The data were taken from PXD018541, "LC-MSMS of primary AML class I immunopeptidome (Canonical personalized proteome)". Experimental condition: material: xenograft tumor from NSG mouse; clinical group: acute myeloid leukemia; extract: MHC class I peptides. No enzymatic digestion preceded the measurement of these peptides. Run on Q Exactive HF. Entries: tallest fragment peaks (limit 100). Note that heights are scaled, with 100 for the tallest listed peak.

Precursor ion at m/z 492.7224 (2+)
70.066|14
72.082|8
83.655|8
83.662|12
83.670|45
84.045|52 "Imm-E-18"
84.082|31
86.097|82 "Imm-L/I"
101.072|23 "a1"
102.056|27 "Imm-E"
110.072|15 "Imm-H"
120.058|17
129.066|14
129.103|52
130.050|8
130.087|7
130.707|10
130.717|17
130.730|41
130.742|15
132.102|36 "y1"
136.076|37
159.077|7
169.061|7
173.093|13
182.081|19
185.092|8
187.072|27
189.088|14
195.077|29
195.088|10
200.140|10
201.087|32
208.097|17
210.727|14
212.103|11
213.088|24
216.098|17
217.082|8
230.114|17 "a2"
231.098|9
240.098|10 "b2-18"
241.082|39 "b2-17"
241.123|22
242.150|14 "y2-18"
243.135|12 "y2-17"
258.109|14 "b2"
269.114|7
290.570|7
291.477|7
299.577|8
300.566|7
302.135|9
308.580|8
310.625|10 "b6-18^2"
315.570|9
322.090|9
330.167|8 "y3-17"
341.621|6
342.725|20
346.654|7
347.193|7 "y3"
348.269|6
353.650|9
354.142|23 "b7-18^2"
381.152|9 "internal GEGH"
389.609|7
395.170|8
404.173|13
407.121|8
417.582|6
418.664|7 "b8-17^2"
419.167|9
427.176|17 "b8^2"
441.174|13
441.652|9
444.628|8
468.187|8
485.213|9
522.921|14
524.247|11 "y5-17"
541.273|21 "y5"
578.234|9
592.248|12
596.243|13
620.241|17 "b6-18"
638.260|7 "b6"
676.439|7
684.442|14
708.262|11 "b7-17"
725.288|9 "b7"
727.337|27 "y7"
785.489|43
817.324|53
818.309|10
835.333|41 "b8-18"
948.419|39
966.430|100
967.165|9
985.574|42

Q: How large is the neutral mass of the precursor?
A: M = (m/z − 1.00728) × 2 = 983.430 Da.

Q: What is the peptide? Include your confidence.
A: QEGEGHSQL [high]

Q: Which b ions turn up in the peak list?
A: b2, b6, b7 and b8.